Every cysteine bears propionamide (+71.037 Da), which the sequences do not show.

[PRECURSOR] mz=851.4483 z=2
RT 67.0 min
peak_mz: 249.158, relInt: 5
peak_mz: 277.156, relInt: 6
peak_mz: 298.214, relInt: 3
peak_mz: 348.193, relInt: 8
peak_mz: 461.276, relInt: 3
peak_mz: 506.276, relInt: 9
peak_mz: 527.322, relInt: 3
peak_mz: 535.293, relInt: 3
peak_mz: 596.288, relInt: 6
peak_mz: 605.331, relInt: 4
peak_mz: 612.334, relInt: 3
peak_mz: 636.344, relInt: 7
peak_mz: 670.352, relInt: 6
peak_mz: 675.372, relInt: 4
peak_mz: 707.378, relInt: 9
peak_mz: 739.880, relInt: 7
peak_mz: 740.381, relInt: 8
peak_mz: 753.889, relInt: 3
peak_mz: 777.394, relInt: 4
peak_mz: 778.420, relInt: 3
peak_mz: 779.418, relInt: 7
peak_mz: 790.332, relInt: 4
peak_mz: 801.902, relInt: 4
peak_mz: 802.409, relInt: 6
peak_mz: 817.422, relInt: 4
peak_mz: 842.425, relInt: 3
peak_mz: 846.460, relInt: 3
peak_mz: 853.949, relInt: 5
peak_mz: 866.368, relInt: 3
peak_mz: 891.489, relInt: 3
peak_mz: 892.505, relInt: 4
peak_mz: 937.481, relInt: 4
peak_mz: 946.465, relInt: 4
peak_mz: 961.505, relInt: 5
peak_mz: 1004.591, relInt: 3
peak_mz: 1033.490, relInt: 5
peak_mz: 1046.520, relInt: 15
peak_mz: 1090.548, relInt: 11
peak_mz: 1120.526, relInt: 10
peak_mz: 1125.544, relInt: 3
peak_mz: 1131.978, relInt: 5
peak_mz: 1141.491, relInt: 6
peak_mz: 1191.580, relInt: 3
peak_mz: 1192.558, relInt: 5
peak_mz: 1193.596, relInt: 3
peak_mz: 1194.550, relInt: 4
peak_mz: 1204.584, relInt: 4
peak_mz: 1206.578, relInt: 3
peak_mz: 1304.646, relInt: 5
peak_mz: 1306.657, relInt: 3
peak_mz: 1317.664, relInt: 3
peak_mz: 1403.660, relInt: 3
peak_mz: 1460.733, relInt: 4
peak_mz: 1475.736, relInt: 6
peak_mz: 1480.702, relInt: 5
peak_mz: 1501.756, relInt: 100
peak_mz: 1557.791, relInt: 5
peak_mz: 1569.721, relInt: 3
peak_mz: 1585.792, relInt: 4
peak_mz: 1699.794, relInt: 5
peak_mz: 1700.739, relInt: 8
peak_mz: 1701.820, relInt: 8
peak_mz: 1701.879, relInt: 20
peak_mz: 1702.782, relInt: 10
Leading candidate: VTPSLNEDLQVEVMK [0.99]
Formula: C73H124N18O26S
Monoisotopic mass: 1700.8655 Da
Matched intensity: 38%
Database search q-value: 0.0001
Protein: Brefeldin A-inhibited guanine nucleotide-exchange protein 3 (ARFGEF3, Q5TH69)
Protein positions: 103-117
Protein's organism: Homo sapiens
Observed mass: 1700.882 Da
Peak labels: y5 = 605.331; y8 = 961.505; y9 = 1090.548; y10 = 1204.584; y11 = 1317.664; y13 = 1501.756; y14^2 = 801.902; b6 = 612.334; y14-NH3 = 1585.792; parent-H2O^2 = 842.425; parent = 1701.879; y14^2 iso1 = 802.409

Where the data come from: This one is from Homo sapiens. Sample details: material: cerebral cortex; clinical group: chronic traumatic encephalopathy; extract: sarkosyl-insoluble fraction. Digest: trypsin. Note that the instrument was timsTOF Pro.